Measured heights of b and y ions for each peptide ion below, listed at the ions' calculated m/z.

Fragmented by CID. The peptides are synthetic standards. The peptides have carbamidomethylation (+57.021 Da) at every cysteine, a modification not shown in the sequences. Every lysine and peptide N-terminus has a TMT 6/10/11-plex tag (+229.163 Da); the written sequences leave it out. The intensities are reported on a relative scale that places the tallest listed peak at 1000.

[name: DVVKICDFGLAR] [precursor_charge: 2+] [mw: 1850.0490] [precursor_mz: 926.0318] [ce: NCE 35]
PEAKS
345.197 100 <b1>
416.262 40 <y4>
444.266 50 <b2>
543.334 250 <b3>
563.330 960 <y5>
587.357 20 <b6^2>
644.870 170 <b7^2>
654.868 50 <y9^2>
678.357 40 <y6>
704.403 80 <y10^2>
718.405 40 <b8^2>
746.915 160 <b9^2>
753.937 1000 <y11^2>
803.457 170 <b10^2>
838.388 250 <y7>
900.592 160 <b4>
951.472 120 <y8>
1013.676 90 <b5>
1173.707 30 <b6>
1288.734 930 <b7>
1308.730 100 <y9>
1407.798 70 <y10>
1435.802 20 <b8>
1506.866 60 <y11>
1605.907 30 <b10>
1676.945 60 <b11>

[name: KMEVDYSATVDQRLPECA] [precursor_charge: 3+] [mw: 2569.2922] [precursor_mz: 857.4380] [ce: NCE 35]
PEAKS
250.086 20 <y2>
294.218 10 <b1^2>
359.738 20 <b2^2>
379.128 10 <y3>
424.259 200 <b3^2>
473.793 90 <b4^2>
476.181 180 <y4>
531.307 1000 <b5^2>
544.264 20 <y9^2>
587.428 120 <b1>
589.265 80 <y5>
594.788 10 <y10^2>
612.839 200 <b6^2>
630.306 10 <y11^2>
656.355 410 <b7^2>
691.873 360 <b8^2>
718.469 60 <b2>
742.397 420 <b9^2>
745.366 110 <y6>
755.354 80 <y13^2>
791.931 150 <b10^2>
812.867 350 <y14^2>
847.511 50 <b3>
849.445 80 <b11^2>
873.425 720 <y7>
913.474 80 <b12^2>
926.923 20 <y16^2>
946.580 40 <b4>
988.452 290 <y8>
991.524 330 <b13^2>
992.443 120 <y17^2>
1048.067 850 <b14^2>
1061.607 140 <b5>
1087.520 140 <y9>
1096.593 10 <b15^2>
1161.114 130 <b16^2>
1188.568 180 <y10>
1224.670 50 <b6>
1259.605 80 <y11>
1311.702 40 <b7>
1346.637 70 <y12>
1382.739 30 <b8>
1483.787 20 <b9>
1509.700 160 <y13>
1624.727 20 <y14>
1697.882 20 <b11>
1723.796 10 <y15>

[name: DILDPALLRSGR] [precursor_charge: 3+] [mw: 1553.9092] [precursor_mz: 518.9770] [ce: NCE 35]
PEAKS
345.197 10 <b1>
435.269 1000 <y8^2>
458.281 10 <b2>
571.365 10 <b3>
605.867 20 <y11^2>
686.392 350 <b4>

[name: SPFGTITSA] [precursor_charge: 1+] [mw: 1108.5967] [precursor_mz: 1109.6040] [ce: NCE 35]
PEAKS
317.202 40 <b1>
561.323 170 <b3>
618.345 170 <b4>
696.356 10 <y7>
719.393 720 <b5>
793.409 690 <y8>
832.477 1000 <b6>
933.524 780 <b7>
1020.556 540 <b8>

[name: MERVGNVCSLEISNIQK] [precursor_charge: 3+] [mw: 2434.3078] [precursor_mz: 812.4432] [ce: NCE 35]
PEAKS
361.211 10 <b1>
376.276 150 <y1>
458.747 10 <b6^2>
490.253 40 <b2>
504.334 240 <y2>
508.281 20 <b7^2>
588.297 50 <b8^2>
617.418 150 <y3>
631.813 130 <b9^2>
646.354 10 <b3>
688.355 150 <b10^2>
731.461 140 <y4>
745.423 20 <b4>
752.876 1000 <b11^2>
760.421 20 <y11^2>
802.444 30 <b5>
818.493 140 <y5>
852.934 170 <b13^2>
909.956 430 <b14^2>
916.487 20 <b6>
931.577 140 <y6>
966.498 240 <b15^2>
973.538 20 <y15^2>
1015.556 30 <b7>
1030.527 130 <b16^2>
1038.059 20 <y16^2>
1060.620 60 <y7>
1173.704 20 <y8>
1175.586 10 <b8>
1260.736 10 <y9>
1262.618 20 <b9>
1375.702 20 <b10>
1504.745 40 <b11>
1617.829 10 <b12>

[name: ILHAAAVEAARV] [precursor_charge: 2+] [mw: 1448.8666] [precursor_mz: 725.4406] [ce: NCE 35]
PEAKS
274.187 20 <y2>
322.690 10 <y6^2>
343.254 610 <b1>
345.224 30 <y3>
393.727 20 <y8^2>
403.758 330 <b6^2>
416.262 310 <y4>
429.246 20 <y9^2>
453.292 90 <b7^2>
456.338 590 <b2>
497.775 50 <y10^2>
517.813 290 <b8^2>
545.304 130 <y5>
553.332 300 <b9^2>
554.317 110 <y11^2>
588.851 80 <b10^2>
593.397 500 <b3>
644.373 180 <y6>
664.434 370 <b4>
666.901 510 <b11^2>
715.410 160 <y7>
735.471 180 <b5>
786.447 500 <y8>
806.509 240 <b6>
857.484 720 <y9>
905.577 210 <b7>
994.543 1000 <y10>
1034.620 330 <b8>
1105.657 60 <b9>
1107.627 880 <y11>
1176.694 60 <b10>

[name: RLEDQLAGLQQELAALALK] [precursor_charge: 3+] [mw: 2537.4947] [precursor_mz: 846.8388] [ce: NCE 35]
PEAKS
314.703 10 <b3^2>
372.763 94 <y5^2>
376.276 396 <y1>
386.271 21 <b1>
436.245 21 <b5^2>
489.360 656 <y2>
492.787 21 <b6^2>
499.355 21 <b2>
528.306 62 <b7^2>
556.817 52 <b8^2>
560.397 917 <y3>
613.359 83 <b9^2>
628.398 31 <b3>
673.481 615 <y4>
677.388 198 <b10^2>
741.417 177 <b11^2>
742.456 125 <y12^2>
743.425 260 <b4>
744.518 615 <y5>
805.939 31 <b12^2>
815.555 479 <y6>
834.516 21 <y14^2>
862.481 417 <b13^2>
871.484 31 <b5>
897.999 771 <b14^2>
898.546 750 <y15^2>
928.639 219 <y7>
933.518 1000 <b15^2>
984.568 62 <b6>
990.060 719 <b16^2>
1025.578 698 <b17^2>
1055.605 94 <b7>
1057.682 104 <y8>
1082.120 302 <b18^2>
1112.626 31 <b8>
1185.740 73 <y9>
1225.710 83 <b9>
1313.799 31 <y10>
1353.769 52 <b10>
1481.827 10 <b11>
1483.905 21 <y12>
1610.870 10 <b12>
1796.084 31 <y15>

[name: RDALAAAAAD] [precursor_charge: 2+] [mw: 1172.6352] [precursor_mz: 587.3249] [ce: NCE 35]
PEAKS
205.082 20 <y2>
378.732 60 <b5^2>
414.250 160 <b6^2>
449.769 540 <b7^2>
485.288 1000 <b8^2>
501.298 70 <b2>
520.806 750 <b9^2>
572.335 20 <b3>
685.419 30 <b4>
756.457 40 <b5>
827.494 60 <b6>
898.531 70 <b7>
969.568 60 <b8>

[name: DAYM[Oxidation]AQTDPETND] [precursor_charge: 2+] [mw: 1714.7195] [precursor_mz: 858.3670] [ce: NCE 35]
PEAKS
345.197 10 <b1>
349.135 50 <y3>
416.234 20 <b2>
575.231 550 <y5>
579.298 60 <b3>
690.258 170 <y6>
726.333 170 <b4>
791.305 160 <y7>
797.370 150 <b5>
919.364 70 <y8>
925.429 290 <b6>
990.401 90 <y9>
1026.476 310 <b7>
1137.436 40 <y10>
1141.503 1000 <b8>
1300.500 10 <y11>
1367.599 90 <b10>
1468.646 40 <b11>